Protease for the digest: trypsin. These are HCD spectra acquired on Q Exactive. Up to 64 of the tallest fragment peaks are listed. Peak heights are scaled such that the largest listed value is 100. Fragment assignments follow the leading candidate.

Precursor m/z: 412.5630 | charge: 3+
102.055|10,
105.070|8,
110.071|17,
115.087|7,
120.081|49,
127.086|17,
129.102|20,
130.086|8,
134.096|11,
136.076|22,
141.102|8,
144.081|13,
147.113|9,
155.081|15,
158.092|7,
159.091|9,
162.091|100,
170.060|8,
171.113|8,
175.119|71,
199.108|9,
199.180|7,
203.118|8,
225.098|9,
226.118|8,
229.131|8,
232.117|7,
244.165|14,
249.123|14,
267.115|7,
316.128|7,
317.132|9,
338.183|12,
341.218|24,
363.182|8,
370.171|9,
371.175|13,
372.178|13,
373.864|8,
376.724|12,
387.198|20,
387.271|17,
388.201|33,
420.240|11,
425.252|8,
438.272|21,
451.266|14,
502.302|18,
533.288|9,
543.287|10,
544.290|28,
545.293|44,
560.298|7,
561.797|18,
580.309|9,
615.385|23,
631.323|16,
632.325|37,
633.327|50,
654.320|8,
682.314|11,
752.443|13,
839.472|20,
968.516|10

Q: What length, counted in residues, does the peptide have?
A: 11 amino acid residues.

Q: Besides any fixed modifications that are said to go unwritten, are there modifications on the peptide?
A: No, none.

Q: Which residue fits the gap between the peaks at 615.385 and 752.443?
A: That is a gap of 137.058, so it matches histidine (H) (residue mass 137.059).

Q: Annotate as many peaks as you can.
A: 102.055 -> imm E, 110.071 -> imm H, 158.092 -> y_1-NH3, 171.113 -> b_2, 175.119 -> y_1, 338.183 -> int(SHL), 376.724 -> y_6^2, 387.271 -> y_3, 420.240 -> y_7^2, 502.302 -> y_4, 533.288 -> y_9^2, 561.797 -> y_10^2, 615.385 -> y_5, 752.443 -> y_6, 839.472 -> y_7, 968.516 -> y_8

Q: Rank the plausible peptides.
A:
* IGPESHLDLVR | high